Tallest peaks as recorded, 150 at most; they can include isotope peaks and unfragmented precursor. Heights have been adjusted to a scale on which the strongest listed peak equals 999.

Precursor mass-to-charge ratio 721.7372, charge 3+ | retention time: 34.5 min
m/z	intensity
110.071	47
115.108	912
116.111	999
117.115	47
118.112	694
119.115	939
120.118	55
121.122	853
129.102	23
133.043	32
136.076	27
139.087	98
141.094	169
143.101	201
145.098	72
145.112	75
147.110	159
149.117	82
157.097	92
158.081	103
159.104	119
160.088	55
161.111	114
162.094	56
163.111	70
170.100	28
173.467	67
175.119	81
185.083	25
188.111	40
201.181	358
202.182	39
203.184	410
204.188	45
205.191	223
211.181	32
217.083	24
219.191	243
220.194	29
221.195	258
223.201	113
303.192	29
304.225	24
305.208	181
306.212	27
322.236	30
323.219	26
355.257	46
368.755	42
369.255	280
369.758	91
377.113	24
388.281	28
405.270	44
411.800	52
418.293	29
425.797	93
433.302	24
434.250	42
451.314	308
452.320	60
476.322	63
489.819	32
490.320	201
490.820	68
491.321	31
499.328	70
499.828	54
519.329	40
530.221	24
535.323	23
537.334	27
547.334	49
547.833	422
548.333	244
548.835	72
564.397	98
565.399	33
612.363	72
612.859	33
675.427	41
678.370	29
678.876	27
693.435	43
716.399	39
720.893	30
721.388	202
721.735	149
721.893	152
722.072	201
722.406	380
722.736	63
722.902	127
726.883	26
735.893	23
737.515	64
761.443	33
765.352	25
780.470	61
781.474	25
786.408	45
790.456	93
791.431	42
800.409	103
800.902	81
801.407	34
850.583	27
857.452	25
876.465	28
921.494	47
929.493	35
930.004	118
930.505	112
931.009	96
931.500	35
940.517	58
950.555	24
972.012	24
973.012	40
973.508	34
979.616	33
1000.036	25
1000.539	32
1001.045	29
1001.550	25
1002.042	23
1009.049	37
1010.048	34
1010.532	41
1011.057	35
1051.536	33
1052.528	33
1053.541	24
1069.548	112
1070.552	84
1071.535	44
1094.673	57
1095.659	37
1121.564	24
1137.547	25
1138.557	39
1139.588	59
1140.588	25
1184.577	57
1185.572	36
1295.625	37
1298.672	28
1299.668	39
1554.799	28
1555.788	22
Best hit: (+304.21)-K(+304.21)LEDEC(+57.02)SELK(+304.21) (99%)
Molecular formula: C72[13C]21H159N22[15N]3O30S | Precursor mass error: -5.7 ppm | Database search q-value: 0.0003 | Order not fixed by the main ion series: none
What each peak is: 115.108 [reporter], 116.111 [reporter], 117.115 [reporter], 118.112 [reporter], 119.115 [reporter], 120.118 [reporter], 121.122 [reporter], 133.043 [immonium C(cam)], 369.255 [b1++], 369.758 [b1++ iso1], 425.797 [b2++], 433.302 [y1-H2O], 451.314 [y1], 452.320 [y1 iso1], 490.320 [b3++], 490.820 [b3++ iso1], 491.321 [b3++ iso2], 547.833 [b4++], 548.333 [b4++ iso1], 548.835 [b4++ iso2], 564.397 [y2], 565.399 [y2 iso1], 612.363 [b5++], 675.427 [y3-H2O], 693.435 [y3], 721.735 [precursor+++], 722.072 [precursor+++ iso1], 722.406 [precursor+++ iso2], 722.736 [precursor+++ iso3], 726.883 [b7-H2O++], 735.893 [b7++], 737.515 [b1], 780.470 [y4], 781.474 [y4 iso1], 800.409 [b8++], 850.583 [b2], 940.517 [y5], 979.616 [b3], 1051.536 [y6-H2O], 1052.528 [y6-NH3], 1069.548 [y6], 1070.552 [y6 iso1], 1094.673 [b4], 1184.577 [y7], 1185.572 [y7 iso1], 1295.625 [y8-H2O]

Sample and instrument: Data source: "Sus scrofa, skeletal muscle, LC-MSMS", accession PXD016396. The sample analysed here came from Sus scrofa domesticus. Digestion was done with trypsin. Fragmentation by HCD; spectra measured on Orbitrap Fusion.